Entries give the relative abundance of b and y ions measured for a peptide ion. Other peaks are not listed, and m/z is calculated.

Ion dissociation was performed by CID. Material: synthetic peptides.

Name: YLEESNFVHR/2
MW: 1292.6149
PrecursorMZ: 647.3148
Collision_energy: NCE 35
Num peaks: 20
277.155 32 b2
312.178 39 y2
380.198 2 y6++
406.197 14 b3
411.246 27 y3
444.720 2 y7++
509.241 61 y8++
535.240 13 b4
558.315 21 y4
565.783 32 y9++
622.272 4 b5
672.358 24 y5
736.315 4 b6
759.390 66 y6
883.383 7 b7
888.432 69 y7
982.452 8 b8
1017.475 100 y8
1119.510 25 b9
1130.559 3 y9

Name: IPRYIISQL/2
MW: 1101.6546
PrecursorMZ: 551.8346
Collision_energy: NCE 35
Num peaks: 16
260.160 8 y2
347.193 25 y3
367.245 6 b3
378.742 2 b6++
422.258 5 b7++
460.277 10 y4
486.287 81 b8++
495.293 25 y8++
530.309 5 b4
643.393 39 b5
736.424 4 y6
756.477 100 b6
843.509 26 b7
892.525 3 y7
971.567 12 b8
989.578 5 y8

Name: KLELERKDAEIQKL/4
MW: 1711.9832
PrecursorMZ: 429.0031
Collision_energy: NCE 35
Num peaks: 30
132.102 3 y1
242.186 2 b2
251.173 3 y4++
260.197 4 y2
338.198 2 b8+++
351.213 1 y6++
361.877 2 b9+++
367.552 7 y9+++
371.229 10 b3
385.232 1 b6++
388.255 16 y3
404.891 3 b10+++
442.586 9 b11+++
448.261 13 y11+++
484.313 1 b4
485.272 13 b12+++
491.275 16 y12+++
501.340 14 y4
506.793 3 b8++
528.970 100 y13+++
542.311 2 b9++
550.825 2 y9++
606.833 5 b10++
615.346 3 y10++
630.382 2 y5
663.375 4 b11++
671.888 7 y11++
701.419 3 y6
727.404 15 b12++
736.409 4 y12++

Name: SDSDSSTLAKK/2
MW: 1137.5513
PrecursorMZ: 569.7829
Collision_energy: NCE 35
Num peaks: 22
203.066 9 b2
275.208 4 y2
290.098 6 b3
324.208 1 y6++
346.245 6 y3
367.724 10 y7++
405.125 7 b4
425.237 3 y8++
459.329 15 y4
468.753 96 y9++
492.157 3 b5
496.730 1 b10++
526.267 9 y10++
560.377 100 y5
647.409 11 y6
680.237 2 b7
734.441 31 y7
793.321 4 b8
849.468 12 y8
864.358 5 b9
936.500 19 y9
992.453 3 b10

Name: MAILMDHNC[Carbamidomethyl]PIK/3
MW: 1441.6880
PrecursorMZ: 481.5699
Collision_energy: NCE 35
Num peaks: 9
203.085 9 b2
316.169 5 b3
384.695 3 y6++
442.208 1 y7++
463.715 2 b8++
507.728 9 y8++
564.270 18 y9++
620.812 100 y10++
656.331 42 y11++

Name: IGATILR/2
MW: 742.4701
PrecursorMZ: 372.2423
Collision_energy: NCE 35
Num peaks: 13
171.113 46 b2
175.119 8 y1
242.150 22 b3
287.190 6 y5++
288.203 17 y2
315.700 1 y6++
343.198 12 b4
401.287 26 y3
456.282 7 b5
502.335 51 y4
569.366 3 b6
573.372 92 y5
630.393 100 y6

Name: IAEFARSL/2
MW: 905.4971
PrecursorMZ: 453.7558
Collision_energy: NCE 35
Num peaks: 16
185.128 46 b2
219.134 9 y2
314.171 25 b3
344.692 2 b6++
361.695 17 y6++
375.235 13 y3
388.208 13 b7++
397.214 5 y7++
446.272 28 y4
461.239 5 b4
532.277 4 b5
593.341 52 y5
688.378 10 b6
722.383 100 y6
775.410 8 b7
793.420 19 y7

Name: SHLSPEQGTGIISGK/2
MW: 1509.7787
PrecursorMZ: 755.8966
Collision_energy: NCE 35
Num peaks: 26
225.098 18 b2
291.166 8 y3
338.182 31 b3
404.250 8 y4
425.214 26 b4
517.334 1 y5
543.793 6 y11++
574.356 4 y6
643.851 2 y13++
651.310 4 b6
675.404 3 y7
712.381 7 y14++
732.425 11 y8
779.368 6 b7
836.390 2 b8
860.484 6 y9
937.437 3 b9
989.526 4 y10
994.459 2 b10
1086.579 100 y11
1107.543 12 b11
1173.611 80 y12
1220.627 16 b12
1286.695 43 y13
1307.659 4 b13
1364.680 2 b14

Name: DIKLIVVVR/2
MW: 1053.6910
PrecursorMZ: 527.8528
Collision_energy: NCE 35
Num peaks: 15
175.119 2 y1
229.118 2 b2
274.187 3 y2
357.213 5 b3
373.256 8 y3
413.797 52 y7++
470.297 100 b4
472.324 28 y4
583.381 9 b5
585.408 60 y5
682.450 3 b6
698.492 70 y6
781.518 2 b7
826.587 10 y7
880.587 2 b8

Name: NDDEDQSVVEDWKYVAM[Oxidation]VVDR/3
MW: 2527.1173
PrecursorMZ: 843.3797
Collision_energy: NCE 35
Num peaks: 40
290.146 3 y2
345.104 6 b3
353.681 2 y6++
389.214 5 y3
403.215 2 y7++
474.147 9 b4
484.747 5 y8++
488.283 5 y4
548.795 11 y9++
589.174 6 b5
635.318 11 y5
641.834 21 y10++
699.348 20 y11++
706.355 39 y6
717.232 9 b6
763.869 43 y12++
780.826 5 b13++
804.264 4 b7
805.424 18 y7
813.403 79 y13++
862.937 23 y14++
903.333 9 b8
906.453 67 y15++
911.892 5 b15++
947.411 16 b16++
968.487 19 y8
970.483 30 y16++
1002.401 5 b9
1020.928 16 b17++
1027.996 71 y17++
1070.462 2 b18++
1092.518 46 y18++
1096.582 4 y9
1119.997 6 b19++
1131.444 5 b10
1150.031 100 y19++
1177.510 12 b20++
1246.471 5 b11
1282.661 2 y10
1432.550 2 b12

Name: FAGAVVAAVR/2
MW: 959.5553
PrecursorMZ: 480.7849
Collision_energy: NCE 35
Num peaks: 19
175.119 5 y1
219.113 21 b2
274.187 12 y2
276.134 10 b3
345.224 18 y3
347.171 32 b4
371.732 2 y8++
407.251 1 y9++
416.262 37 y4
446.240 66 b5
515.330 100 y5
545.308 27 b6
614.398 70 y6
616.345 16 b7
685.436 6 y7
687.382 9 b8
742.457 76 y8
786.451 7 b9
813.494 4 y9